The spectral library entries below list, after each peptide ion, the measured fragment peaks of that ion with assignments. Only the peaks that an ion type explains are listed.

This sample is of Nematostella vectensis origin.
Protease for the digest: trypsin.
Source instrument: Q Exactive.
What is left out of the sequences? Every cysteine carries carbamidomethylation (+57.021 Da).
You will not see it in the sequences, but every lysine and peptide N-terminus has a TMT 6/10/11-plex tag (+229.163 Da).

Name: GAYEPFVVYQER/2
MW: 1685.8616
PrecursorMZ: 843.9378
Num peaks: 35
101.0708 9 immonium Q
112.0867 13 immonium R-NH3
120.0805 11 immonium F
136.0751 44 immonium Y
158.0918 17 y1-NH3
175.1181 93 y1
217.1327 12 PF-CO internal
227.1017 14 EP internal
230.1692 100 tag ion
245.1275 18 PF internal
259.1959 7 a1
287.1333 9 y2-NH3
287.1902 36 b1
292.1277 12 YQ internal
304.1604 10 y2
330.2322 35 a2
344.1950 20 PFV internal
358.2273 58 b2
415.1924 9 y3-NH3
432.2196 8 y3
443.2636 8 PFVV internal
493.2952 23 a3
521.2898 39 b3
578.2542 7 y4-NH3
595.2846 8 y4
622.3362 27 a4
650.3320 87 b4
694.3489 11 y5
747.3850 18 b5
866.4594 10 a6
894.4517 41 b6
965.5220 8 a7
993.5216 27 b7
1037.5366 45 y8
1092.5884 14 b8
ID confidence: confident

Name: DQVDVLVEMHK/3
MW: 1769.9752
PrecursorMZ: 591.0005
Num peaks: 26
101.0708 9 immonium Q
102.0549 12 immonium E
104.0527 10 immonium M
110.0710 40 immonium H
185.1640 5 VL-CO internal
213.1588 6 VL internal
229.1174 5 VE internal
230.1690 33 tag ion
269.1055 4 MH internal
376.2740 58 y1
387.2112 7 y4(2+)
473.2535 14 b2
513.3323 98 y2
572.3221 11 b3
644.3718 39 y3
687.3475 100 b4
755.4036 20 y4-H2O
758.4208 5 a5
773.4138 26 y4
786.4158 85 b5
871.4996 4 a6
872.4814 18 y5
899.4985 44 b6
985.5581 4 y6
998.5682 9 b7
1127.6089 11 b8
ID confidence: confident

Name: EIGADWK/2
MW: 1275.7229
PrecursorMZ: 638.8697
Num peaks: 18
159.0912 5 immonium W
230.1694 100 tag ion
331.2166 29 a1
359.2115 72 b1
376.2745 41 y1
430.1707 2 GADW internal
444.3005 3 a2
472.2959 7 b2
529.3167 4 b3
562.3532 31 y2
600.3544 4 b4
677.3807 4 y3
715.3766 28 b5
748.4161 2 y4
805.4376 10 y5
873.4625 3 a6
901.4569 13 b6
918.5228 33 y6
ID confidence: confident

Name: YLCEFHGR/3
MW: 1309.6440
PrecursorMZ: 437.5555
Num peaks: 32
102.0550 36 immonium E
110.0712 76 immonium H
112.0868 6 immonium R-NH3
120.0806 84 immonium F
133.0426 50 immonium C(cam)
136.0752 9 immonium Y
158.0918 9 y1-NH3
175.1183 41 y1
195.0869 10 HG internal
215.1130 6 y2-NH3
230.1693 29 tag ion
232.1395 47 y2
257.1389 3 FH-CO internal
285.1334 11 FH internal
290.0793 2 CE internal
352.1714 10 y3-NH3
365.2371 14 a1
369.1981 100 y3
393.2320 71 b1
478.3216 8 a2
499.2391 3 y4-NH3
506.3157 55 b2
516.2657 42 y4
627.2972 11 y5-H2O
638.3505 10 a3
645.3069 14 y5
666.3458 22 b3
767.3928 13 a4
795.3874 20 b4
805.3375 9 y6
918.4219 3 y7
942.4516 3 b5
ID confidence: confident

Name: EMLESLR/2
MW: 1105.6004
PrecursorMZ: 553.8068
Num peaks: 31
102.0548 12 immonium E
104.0527 3 immonium M
112.0867 12 immonium R-NH3
158.0917 27 y1-NH3
173.1279 13 SL-CO internal
175.1182 100 y1
201.1224 8 SL internal
230.1691 42 tag ion
243.1329 4 LE internal
271.1753 12 y2-NH3
288.2019 7 y2
331.2159 10 a1
358.2073 8 y3-NH3
359.2110 25 b1
374.1726 4 MLE internal
375.2332 33 y3
462.2570 4 a2
487.2480 3 y4-NH3
490.2514 32 b2
504.2756 4 y4
544.8008 11 precursor-H2O(2+)
575.3372 6 a3
603.3344 34 b3
617.3597 8 y5
704.3822 10 a4
732.3763 56 b4
748.3994 24 y6
791.4176 6 a5
801.3974 18 b5-H2O
819.4080 44 b5
914.4836 5 b6-H2O
ID confidence: confident

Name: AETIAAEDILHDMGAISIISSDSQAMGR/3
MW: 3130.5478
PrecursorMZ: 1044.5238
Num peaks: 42
102.0551 5 immonium E
110.0712 100 immonium H
175.1183 11 y1
201.0863 5 AE internal
201.1226 5 IS internal
230.1694 36 tag ion
232.1396 5 y2
245.0758 5 ED internal
251.1491 10 LH internal
253.0924 29 HD internal
301.2059 7 b1
316.1125 12 AED internal
366.1760 14 LHD internal
384.1324 6 HDM internal
387.1499 8 AAED internal
430.2493 9 b2
441.1544 8 HDMG internal
531.2958 14 b3
644.3795 25 b4
649.3064 45 y6
715.4167 42 b5
786.4531 33 b6
915.4977 12 b7
938.3934 23 y9
1030.5233 85 b8
1051.4789 24 y10
1143.6064 44 b9
1164.5643 11 y11
1251.5939 37 y12
1256.6897 38 b10
1364.6801 19 y13
1393.7479 9 b11
1435.7194 9 y14
1492.7399 21 y15
1508.7750 56 b12
1623.7721 17 y16
1639.8138 13 b13
1696.8357 27 b14
1738.8057 13 y17
1767.8732 23 b15
1880.9551 6 b16
1949.9745 13 b17-H2O
ID confidence: confident